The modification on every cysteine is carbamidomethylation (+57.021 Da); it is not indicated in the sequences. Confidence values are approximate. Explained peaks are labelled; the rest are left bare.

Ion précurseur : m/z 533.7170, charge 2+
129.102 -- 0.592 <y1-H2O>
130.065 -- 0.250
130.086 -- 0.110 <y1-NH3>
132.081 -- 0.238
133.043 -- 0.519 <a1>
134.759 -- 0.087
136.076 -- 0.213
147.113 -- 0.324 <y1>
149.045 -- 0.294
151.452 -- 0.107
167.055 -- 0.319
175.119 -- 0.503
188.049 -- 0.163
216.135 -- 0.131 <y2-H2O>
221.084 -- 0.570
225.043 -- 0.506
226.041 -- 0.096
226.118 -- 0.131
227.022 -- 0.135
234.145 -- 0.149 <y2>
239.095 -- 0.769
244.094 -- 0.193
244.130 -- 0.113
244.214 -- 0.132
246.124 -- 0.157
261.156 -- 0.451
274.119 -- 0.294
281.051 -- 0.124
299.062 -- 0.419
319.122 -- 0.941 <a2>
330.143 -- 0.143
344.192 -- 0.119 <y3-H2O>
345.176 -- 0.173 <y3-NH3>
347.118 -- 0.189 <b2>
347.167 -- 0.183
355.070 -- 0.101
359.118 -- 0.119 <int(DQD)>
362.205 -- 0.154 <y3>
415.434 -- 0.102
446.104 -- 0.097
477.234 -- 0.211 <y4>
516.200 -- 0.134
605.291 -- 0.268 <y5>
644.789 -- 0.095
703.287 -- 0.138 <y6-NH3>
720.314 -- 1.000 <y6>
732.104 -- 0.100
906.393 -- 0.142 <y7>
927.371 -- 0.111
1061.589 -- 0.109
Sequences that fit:
  CWDQDQSK	secure
Error: +0.8 ppm
Bond coverage: 7 of 7
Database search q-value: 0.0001
From protein: Protein kinase, putative (EHI_103810, C4LVM3)
Location: 375-382
Organism: Entamoeba histolytica
Neutral mass: 1065.419 Da

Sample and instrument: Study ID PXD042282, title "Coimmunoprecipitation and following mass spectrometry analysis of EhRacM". Derived from Entamoeba histolytica HM-1:IMSS. Experimental condition: strain: HM-1:IMSS; material: trophozoites; genotype: HA-EhRacM overexpression; treatment: DSP crosslinking; medium: BIS medium; extract: anti-HA co-immunoprecipitation eluate. Proteins were proteolysed with trypsin. What were the spectra measured on? Orbitrap Fusion Lumos.